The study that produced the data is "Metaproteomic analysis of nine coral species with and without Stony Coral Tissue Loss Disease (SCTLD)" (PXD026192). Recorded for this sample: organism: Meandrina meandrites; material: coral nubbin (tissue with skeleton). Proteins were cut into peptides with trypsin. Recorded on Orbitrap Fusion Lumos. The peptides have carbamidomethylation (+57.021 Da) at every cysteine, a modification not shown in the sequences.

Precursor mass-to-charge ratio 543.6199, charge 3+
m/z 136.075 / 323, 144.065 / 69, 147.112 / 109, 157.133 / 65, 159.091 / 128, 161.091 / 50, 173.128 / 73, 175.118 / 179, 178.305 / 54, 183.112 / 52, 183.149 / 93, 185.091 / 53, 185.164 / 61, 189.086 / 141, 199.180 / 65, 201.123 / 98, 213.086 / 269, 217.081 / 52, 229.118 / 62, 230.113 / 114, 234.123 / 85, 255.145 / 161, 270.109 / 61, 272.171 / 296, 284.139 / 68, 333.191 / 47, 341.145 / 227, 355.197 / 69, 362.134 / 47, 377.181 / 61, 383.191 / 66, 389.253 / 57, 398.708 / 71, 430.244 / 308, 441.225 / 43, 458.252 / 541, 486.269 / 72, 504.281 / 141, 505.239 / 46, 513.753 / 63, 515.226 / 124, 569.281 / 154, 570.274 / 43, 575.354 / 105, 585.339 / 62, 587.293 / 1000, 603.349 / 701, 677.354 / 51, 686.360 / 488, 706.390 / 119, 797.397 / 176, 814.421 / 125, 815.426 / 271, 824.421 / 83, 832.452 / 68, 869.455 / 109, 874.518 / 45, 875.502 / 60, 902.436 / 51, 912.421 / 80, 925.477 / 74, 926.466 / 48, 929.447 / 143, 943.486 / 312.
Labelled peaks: y1 +R at 175.12, y2 +P at 272.17, y3 +W at 458.25, y4 +E at 587.29, y5 +V at 686.36, y6 +Q at 814.42, y7 +D at 929.45, y8 2+ +P at 513.75, b3 +KLF at 389.25, b4 +D at 504.28, b5 +V at 603.35, b7 +PD at 815.43, b8 +Q at 943.49, y2-NH3 at 255.15, y3-NH3 at 441.23, y4-H2O at 569.28, y6-NH3 at 797.40, y6-H2O 2+ at 398.71, y7-NH3 at 912.42, y8-NH3 2+ at 505.24, b4-H2O at 486.27, b5-H2O at 585.34, b8-H2O at 925.48, b8-NH3 at 926.47, a5 at 575.35, internal PD-CO at 185.09, internal VE-CO at 201.12, internal PD at 213.09, internal VE at 229.12, internal WP at 284.14, internal PDQ at 341.15, W immonium at 159.09
Proposed peptide: KLFDVPDQVEWPR
Assignment confidence: 99%
Could also be: none
Mods: none
Calculated monoisotopic mass: 1627.8358 Da
Matched intensity: 69%
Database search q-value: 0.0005
Observed mass: 1627.838 Da